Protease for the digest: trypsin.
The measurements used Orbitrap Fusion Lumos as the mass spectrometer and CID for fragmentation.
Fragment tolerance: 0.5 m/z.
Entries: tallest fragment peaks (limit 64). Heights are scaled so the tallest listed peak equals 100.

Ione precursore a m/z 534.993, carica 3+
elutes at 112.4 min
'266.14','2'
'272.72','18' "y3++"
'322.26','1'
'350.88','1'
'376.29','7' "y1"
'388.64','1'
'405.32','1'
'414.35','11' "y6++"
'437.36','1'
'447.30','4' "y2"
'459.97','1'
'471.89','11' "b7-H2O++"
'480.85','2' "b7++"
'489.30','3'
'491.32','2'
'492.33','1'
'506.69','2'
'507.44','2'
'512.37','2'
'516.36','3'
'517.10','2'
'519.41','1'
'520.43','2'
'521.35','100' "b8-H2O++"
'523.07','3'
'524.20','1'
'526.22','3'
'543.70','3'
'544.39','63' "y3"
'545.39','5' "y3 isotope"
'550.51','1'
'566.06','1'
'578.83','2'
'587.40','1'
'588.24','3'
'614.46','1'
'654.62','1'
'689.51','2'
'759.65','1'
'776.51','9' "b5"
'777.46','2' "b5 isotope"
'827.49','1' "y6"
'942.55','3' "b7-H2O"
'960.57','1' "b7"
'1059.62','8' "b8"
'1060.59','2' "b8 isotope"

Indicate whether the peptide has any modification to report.
Yes. Modification(s): a TMT 6/10/11-plex tag on the N-terminus and a TMT 6/10/11-plex tag on K11.

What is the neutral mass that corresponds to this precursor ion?
It comes to 1601.957 Da, via (m/z − 1.00728) × 3.

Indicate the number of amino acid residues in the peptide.
The peptide is 11 residues long.

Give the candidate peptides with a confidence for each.
[TMT6plex]-LFQASPSVPAK[TMT6plex]
Assignment confidence: almost certain
Also possible: nothing close

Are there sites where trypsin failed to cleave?
The peptide contains none.

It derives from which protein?
Transcription factor IIIB 50 kDa subunit (BRF2, Q9HAW0), residues 182 to 192.

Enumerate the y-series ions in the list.
y1, y2, y3 and y6.

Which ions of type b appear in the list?
b5, b7 and b8.